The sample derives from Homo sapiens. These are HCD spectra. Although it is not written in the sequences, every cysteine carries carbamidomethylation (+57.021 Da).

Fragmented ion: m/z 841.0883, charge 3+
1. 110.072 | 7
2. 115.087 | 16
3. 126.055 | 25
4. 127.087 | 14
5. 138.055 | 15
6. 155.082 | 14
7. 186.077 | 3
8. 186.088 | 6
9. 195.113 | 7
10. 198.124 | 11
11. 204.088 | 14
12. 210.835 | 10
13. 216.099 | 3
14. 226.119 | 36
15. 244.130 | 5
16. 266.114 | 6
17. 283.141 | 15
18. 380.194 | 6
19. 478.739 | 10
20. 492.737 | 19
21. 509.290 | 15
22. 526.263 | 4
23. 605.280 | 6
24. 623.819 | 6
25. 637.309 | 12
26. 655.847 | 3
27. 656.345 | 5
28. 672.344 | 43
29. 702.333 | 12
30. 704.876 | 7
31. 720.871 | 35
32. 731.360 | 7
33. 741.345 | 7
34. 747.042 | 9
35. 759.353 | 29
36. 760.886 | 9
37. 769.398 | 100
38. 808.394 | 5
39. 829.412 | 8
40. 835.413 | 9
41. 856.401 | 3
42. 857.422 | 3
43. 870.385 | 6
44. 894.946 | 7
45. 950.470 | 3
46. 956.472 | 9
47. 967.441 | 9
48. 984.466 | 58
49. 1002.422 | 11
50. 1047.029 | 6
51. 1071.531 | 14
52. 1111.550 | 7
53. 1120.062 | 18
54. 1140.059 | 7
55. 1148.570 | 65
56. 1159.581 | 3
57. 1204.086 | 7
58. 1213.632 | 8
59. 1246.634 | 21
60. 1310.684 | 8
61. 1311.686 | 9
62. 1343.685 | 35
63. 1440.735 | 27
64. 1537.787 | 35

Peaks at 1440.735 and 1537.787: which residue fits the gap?
Delta = 97.052; match: proline (P) (residue mass 97.053).

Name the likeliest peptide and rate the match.
PQGPPQQGGHPPPPQGRPQGPPQQG
P(correct): 0.99

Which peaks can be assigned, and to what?
526.263 y5; 808.394 y8; 1246.634 y12; 623.819 y12²⁺; 1343.685 y13; 672.344 y13²⁺; 1440.735 y14; 720.871 y14²⁺; 1537.787 y15; 769.398 y15²⁺; 894.946 y18²⁺; 1071.531 y21²⁺; 1120.062 y22²⁺; 747.042 y22³⁺; 1148.570 y23²⁺; 226.119 b2; 283.141 b3; 380.194 b4; 984.466 b10; 492.737 b10²⁺; 1047.029 b21²⁺; 1159.581 b23²⁺; 186.088 y2-H2O; 760.886 y15-NH3²⁺; 829.412 y16-NH3²⁺; 950.470 y19-NH3²⁺; 1111.550 y22-NH3²⁺; 1140.059 y23-NH3²⁺; 1204.086 y24-NH3²⁺; 266.114 b3-NH3; 967.441 b10-NH3; 198.124 a2; 956.472 a10; 835.413 p-NH3³⁺; 127.087 int(GP-CO); 155.082 int(GP); 195.113 int(PP); 605.280 int(PQQGGH); 110.072 H immonium